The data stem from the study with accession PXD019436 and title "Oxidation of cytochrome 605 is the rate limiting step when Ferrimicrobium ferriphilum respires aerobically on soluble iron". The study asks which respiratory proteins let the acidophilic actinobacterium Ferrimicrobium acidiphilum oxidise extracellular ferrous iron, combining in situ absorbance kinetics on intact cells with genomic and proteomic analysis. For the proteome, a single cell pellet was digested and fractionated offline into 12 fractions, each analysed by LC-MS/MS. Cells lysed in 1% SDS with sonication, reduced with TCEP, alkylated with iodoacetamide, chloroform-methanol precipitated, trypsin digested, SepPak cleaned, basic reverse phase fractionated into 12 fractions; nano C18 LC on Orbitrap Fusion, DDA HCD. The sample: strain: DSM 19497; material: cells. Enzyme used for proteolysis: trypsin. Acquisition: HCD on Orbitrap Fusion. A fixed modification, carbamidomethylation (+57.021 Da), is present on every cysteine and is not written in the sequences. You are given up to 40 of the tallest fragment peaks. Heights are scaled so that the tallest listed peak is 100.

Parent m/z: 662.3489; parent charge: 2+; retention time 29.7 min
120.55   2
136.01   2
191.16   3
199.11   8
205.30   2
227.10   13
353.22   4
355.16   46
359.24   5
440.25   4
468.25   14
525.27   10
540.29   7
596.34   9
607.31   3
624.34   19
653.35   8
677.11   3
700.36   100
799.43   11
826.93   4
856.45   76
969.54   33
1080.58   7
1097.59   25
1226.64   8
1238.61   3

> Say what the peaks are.
a2 199.11 | b2 227.10 | b3 355.16 | y3 359.24 | a4 440.25 | b4 468.25 | b5 525.27 | y10-H2O 2+ 540.29 | a6 596.34 | b6-NH3 607.31 | b6 624.34 | precursor-H2O 2+ 653.35 | y6 700.36 | y7 799.43 | y8 856.45 | y9 969.54 | y10-NH3 1080.58 | y10 1097.59 | y11 1226.64

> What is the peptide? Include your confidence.
PEQLGVPEDAIR
Probability correct: 99%

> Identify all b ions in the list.
b2, b3, b4, b5 and b6.

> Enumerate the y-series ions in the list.
y3, y6, y7, y8, y9, y10 and y11.

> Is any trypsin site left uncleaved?
Count: 0.

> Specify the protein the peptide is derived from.
Heavy metal-binding domain-containing protein (FEAC_28580, A0A0D8FQK1), residues 8 to 19.